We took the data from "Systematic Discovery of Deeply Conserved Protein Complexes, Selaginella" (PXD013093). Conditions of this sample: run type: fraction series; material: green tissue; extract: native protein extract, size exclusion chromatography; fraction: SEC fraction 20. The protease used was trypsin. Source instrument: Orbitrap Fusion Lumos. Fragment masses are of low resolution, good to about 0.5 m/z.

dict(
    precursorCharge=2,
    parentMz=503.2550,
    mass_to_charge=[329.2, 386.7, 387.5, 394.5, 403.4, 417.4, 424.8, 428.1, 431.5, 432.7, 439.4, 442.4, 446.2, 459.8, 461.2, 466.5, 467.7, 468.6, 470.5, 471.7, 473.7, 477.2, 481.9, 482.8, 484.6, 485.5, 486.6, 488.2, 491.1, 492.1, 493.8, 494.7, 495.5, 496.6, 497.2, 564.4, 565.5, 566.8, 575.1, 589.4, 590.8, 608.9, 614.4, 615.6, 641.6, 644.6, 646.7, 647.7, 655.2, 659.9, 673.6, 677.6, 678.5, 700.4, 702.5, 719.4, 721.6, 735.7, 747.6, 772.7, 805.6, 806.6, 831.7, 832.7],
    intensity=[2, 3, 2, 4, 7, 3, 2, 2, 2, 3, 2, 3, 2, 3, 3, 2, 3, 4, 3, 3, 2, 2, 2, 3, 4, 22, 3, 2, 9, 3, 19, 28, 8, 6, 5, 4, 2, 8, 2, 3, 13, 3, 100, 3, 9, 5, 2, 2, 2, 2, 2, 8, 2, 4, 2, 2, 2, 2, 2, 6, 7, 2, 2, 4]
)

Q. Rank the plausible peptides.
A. AEQLM[+15.9949]LER (confident)

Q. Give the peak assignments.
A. 329.2 b3, 417.4 y3, 442.4 b4, 494.7 precursor-H2O 2+, 564.4 y4, 589.4 b5, 677.6 y5, 678.5 y5 13C, 702.5 b6, 805.6 y6, 806.6 y6 13C, 831.7 b7

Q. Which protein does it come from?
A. Aspartate aminotransferase (SELMODRAFT_236735, D8TCS0), residues 60 to 67 (other genes whose proteins hold it: 1).

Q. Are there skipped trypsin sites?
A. None present.